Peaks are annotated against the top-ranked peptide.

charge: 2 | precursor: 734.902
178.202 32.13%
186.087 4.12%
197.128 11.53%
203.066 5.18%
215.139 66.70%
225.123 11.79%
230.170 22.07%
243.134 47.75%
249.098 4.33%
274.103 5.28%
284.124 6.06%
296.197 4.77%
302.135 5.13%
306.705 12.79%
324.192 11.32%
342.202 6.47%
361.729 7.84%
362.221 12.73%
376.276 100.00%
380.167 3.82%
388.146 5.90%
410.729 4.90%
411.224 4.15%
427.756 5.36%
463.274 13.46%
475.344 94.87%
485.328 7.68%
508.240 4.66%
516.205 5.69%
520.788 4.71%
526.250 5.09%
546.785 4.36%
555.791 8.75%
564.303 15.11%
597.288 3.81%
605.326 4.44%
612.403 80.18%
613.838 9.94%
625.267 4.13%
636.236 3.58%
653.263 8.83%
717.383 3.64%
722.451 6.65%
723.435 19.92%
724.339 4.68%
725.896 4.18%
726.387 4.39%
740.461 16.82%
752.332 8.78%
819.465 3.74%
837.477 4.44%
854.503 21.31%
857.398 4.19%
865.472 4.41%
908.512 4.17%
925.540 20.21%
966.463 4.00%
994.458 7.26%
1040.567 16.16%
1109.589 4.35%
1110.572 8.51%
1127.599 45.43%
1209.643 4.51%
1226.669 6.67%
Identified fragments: y1 +K[TMT6plex] (376.28), y2 +V (475.34), y3 +H (612.40), y4 +Q (740.46), y5 +N (854.50), y5^2 (427.76), y6 +A (925.54), y6^2 (463.27), y7 +D (1040.57), y7^2 (520.79), y8 +S (1127.60), y8^2 (564.30), y9 +V (1226.67), y9^2 (613.84), b2 +EL (243.13), b3 +V (342.20), b8 (857.40), b9 +H (994.46), y4-H2O (722.45), y4-NH3 (723.44), y5-NH3 (837.48), y6-NH3 (908.51), y8-H2O (1109.59), y8-NH3 (1110.57), y8-NH3^2 (555.79), y9-NH3 (1209.64), y9-NH3^2 (605.33), b2-H2O (225.12), b3-H2O (324.19), b4-H2O (411.22), b5-H2O (526.25), b6-H2O (597.29), a2 (215.14), a9 (966.46), precursor-H2O^2 (725.90), precursor-NH3^2 (726.39), AN internal (186.09), SD internal (203.07), SDA internal (274.10), VSD-H2O internal (284.12), VSD internal (302.14), NQH internal (380.17), SDAN internal (388.15), intact tag (230.17)
Putative peptide: ELVSDANQHVK[TMT6plex] (confidence 99%)
Explained intensity: 83% | Bond coverage: 9 of 10 | Source protein: Serine/threonine-protein phosphatase 2A 65 kDa regulatory subunit A alpha isoform (Ppp2r1a, Q76MZ3) | Protein's organism: Mus musculus | Residues whose order the peaks leave open: E1-L2

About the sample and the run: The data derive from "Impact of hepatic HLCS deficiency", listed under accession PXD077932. Species sampled: Mus musculus. Sample conditions: run type: fraction series; material: liver; genotype: Hlcs floxed; time: 24 h fasted; tmt mix: eGFP-injected control and iCre-injected Hlcs liver knockout; fraction: 4. Protease used: trypsin. Run on Orbitrap Fusion Lumos, fragmented with HCD.